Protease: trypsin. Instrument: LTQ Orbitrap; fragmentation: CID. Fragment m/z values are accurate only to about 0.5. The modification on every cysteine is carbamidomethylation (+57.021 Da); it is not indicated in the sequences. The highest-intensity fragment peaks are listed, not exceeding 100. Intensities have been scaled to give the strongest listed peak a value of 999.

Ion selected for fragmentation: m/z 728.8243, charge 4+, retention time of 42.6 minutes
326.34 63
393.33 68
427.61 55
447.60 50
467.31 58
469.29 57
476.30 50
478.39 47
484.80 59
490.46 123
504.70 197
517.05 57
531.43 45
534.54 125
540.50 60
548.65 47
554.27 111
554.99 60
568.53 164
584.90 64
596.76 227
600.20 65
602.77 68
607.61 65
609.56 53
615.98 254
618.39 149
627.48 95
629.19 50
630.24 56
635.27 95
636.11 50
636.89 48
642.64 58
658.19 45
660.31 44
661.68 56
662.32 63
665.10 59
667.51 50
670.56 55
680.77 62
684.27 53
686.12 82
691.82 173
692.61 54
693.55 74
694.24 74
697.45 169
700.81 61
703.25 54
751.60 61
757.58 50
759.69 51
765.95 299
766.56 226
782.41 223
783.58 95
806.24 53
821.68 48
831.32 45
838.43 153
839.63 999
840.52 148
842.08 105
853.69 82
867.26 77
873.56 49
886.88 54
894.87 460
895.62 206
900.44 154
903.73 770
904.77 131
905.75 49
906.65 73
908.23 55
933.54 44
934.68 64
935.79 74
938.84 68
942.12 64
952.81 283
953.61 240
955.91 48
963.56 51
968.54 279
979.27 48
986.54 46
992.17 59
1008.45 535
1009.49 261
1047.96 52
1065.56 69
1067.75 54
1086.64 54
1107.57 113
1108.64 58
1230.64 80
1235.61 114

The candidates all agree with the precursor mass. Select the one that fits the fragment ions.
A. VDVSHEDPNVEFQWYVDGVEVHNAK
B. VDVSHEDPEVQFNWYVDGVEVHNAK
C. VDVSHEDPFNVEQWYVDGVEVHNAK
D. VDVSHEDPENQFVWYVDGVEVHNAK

B

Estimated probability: 0.99
Labelled peaks: {"y4": 469.29, "b9^2+": 504.70, "y10^2+": 534.54, "b10^2+ or y14-18^3+": 554.27, "y5": 568.53, "y11^2+": 615.98, "b11^2+": 618.39, "b12^2+": 691.82, "y6": 697.45, "y13^2+": 765.95, "b7": 782.41, "b7 M+1": 783.58, "y21^3+": 838.43, "y14^2+": 839.63, "b14^2+": 842.08, "y23^3+": 900.44, "y15^2+": 903.73, "y9": 968.54, "b9": 1008.45, "b9 M+1": 1009.49, "b10": 1107.57, "y11": 1230.64, "b11": 1235.61}